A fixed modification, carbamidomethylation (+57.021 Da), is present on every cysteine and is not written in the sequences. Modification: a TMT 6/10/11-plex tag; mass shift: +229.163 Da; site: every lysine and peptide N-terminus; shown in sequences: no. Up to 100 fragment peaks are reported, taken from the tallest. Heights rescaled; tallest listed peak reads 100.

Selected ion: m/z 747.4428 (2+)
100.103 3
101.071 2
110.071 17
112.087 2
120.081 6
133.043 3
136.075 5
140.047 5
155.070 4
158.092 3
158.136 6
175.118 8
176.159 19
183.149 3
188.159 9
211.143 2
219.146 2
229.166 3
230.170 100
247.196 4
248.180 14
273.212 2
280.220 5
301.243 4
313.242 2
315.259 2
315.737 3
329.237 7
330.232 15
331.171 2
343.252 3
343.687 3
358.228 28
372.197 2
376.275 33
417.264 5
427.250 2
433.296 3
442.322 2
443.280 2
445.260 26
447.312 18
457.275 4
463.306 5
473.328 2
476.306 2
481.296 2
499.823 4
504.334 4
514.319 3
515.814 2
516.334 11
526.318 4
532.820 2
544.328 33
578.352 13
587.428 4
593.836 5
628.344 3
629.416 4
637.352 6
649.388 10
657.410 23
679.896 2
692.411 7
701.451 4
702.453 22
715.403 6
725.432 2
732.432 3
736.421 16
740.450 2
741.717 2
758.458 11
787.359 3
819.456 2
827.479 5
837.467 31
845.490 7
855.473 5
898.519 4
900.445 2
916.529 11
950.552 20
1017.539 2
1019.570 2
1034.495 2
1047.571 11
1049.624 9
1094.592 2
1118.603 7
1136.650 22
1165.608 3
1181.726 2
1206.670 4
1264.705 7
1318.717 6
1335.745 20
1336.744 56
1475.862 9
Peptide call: QSVITSAMAK (prob. 99%)
Elemental formula: C59[13C]8H118N14[15N]2O19S; Calculated mass: 1492.8689 Da; Precursor mass error: +1.4 ppm; Explained intensity: 56%; Protein match: Uncharacterized protein (NEMVEDRAFT_v1g212997, A7SIY7); Residues: 414-423; Protein's organism: Nematostella vectensis; Observed mass: 1492.871 Da; Residues the ladder does not order: none
Identified fragments: y1 = 376.275; y2 = 447.312; y3 = 578.352; y4 = 649.388; y5 = 736.421; y6 = 837.467; y7 = 950.552; y8 = 1049.624; y9 = 1136.650; b1 = 358.228; b2 = 445.260; b3 = 544.328; b4 = 657.410; b5 = 758.458; b6 = 845.490; b7 = 916.529; b8 = 1047.571; b9 = 1118.603; y6-H2O = 819.456; b2-H2O = 427.250; b3-H2O = 526.318; b5-H2O = 740.450; b6-H2O = 827.479; b7-H2O = 898.519; a1 = 330.232; a2 = 417.264; a3 = 516.334; a4 = 629.416; a8 = 1019.570; imm. Q = 101.071; cleaved tag = 230.170

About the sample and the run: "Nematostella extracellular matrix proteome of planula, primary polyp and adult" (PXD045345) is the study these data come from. Biological source: Nematostella vectensis. Sample details: material: decellularized mesoglea (extracellular matrix). Digested with trypsin. The instrument in this experiment was Q Exactive.